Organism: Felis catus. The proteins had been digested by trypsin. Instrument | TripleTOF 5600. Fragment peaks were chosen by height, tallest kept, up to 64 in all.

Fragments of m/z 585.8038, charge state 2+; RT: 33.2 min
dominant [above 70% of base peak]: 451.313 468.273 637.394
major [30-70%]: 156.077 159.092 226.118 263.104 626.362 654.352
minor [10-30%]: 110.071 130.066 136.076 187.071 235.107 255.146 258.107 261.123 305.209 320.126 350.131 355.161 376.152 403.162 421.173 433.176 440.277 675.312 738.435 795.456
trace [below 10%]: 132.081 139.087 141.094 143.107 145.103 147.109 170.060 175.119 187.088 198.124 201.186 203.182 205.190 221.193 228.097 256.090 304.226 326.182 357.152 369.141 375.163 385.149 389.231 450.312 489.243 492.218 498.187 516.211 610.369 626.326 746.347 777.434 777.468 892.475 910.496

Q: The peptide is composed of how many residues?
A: 7 amino acid residues.

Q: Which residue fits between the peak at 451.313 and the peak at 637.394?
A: Gap: 186.081 | Match: tryptophan (W) | Residue mass: 186.079

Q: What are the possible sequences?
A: (ac)-AFDGTWK(itraq8)
Chance of being right: 99%

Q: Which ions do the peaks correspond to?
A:
- immonium W, 159.092
- b2+, 261.123
- cleaved tag, 305.209
- b3+, 376.152
- y4-H2O++, 389.231
- int. FDGT, 421.173
- b4+, 433.176
- y1+, 451.313
- b5-H2O+, 516.211
- y2+, 637.394
- y3+, 738.435
- y4-H2O+, 777.468
- y4+, 795.456
- y5-H2O+, 892.475
- y5+, 910.496

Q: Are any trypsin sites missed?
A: There are none.

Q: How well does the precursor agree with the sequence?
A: Error -8.0 ppm vs. calculated m/z 585.8085.